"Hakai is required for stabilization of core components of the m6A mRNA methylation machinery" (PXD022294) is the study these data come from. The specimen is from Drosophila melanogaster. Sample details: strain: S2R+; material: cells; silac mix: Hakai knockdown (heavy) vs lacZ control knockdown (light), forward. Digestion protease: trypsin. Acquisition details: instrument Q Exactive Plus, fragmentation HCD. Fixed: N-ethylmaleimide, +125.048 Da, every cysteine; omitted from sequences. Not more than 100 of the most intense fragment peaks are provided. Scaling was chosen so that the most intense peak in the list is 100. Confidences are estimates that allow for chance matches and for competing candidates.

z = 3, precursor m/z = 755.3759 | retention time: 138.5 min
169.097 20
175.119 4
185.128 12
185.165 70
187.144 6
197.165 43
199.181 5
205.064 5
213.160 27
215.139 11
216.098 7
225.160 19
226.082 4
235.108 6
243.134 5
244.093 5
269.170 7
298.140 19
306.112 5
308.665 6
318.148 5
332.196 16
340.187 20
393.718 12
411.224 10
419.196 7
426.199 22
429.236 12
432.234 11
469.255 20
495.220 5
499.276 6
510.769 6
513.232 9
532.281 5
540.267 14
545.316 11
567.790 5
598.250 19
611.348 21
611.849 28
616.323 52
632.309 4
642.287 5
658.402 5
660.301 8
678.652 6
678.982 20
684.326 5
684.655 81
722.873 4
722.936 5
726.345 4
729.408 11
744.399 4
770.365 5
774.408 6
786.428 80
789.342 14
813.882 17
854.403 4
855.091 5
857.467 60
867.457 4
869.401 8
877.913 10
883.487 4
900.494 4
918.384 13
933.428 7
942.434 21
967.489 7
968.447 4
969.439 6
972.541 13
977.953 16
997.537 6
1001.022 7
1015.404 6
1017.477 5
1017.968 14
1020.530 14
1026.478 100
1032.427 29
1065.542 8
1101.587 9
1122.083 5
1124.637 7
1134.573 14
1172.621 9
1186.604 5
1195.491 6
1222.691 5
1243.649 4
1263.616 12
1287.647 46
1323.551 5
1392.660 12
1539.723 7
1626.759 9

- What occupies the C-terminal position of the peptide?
  Arginine, i.e. R.

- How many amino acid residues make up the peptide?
  19 residues in total.

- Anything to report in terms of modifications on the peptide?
  Yes, record a heavy SILAC label on R19.

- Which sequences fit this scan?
  VIPAEQSFEENYAGIFHFR(+10.01) [99%]

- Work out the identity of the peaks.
  internal PA 169.097
y1 185.128
a2 185.165
b2 213.160
internal QS 216.098
internal EN-H2O 226.082
internal SF 235.108
internal EN 244.093
internal PAE 298.140
y4++ 308.665
y2 332.196
y6++ 393.718
internal IPAE 411.224
internal PAEQ 426.199
y7++ 429.236
y3 469.255
y8++ 510.769
internal PAEQS 513.232
y9++ 567.790
y4 616.323
y10++ 632.309
internal PAEQSF 660.301
y17+++ 684.655
y5 729.408
y12++ 770.365
y6 786.428
y13++ 813.882
y7 857.467
y14-NH3++ 869.401
y14++ 877.913
y15-H2O++ 933.428
y15++ 942.434
y16-NH3++ 969.439
y16++ 977.953
y17-H2O++ 1017.477
y17-NH3++ 1017.968
y8 1020.530
y17++ 1026.478
y9 1134.573
y10 1263.616
y11 1392.660
y12 1539.723
y13 1626.759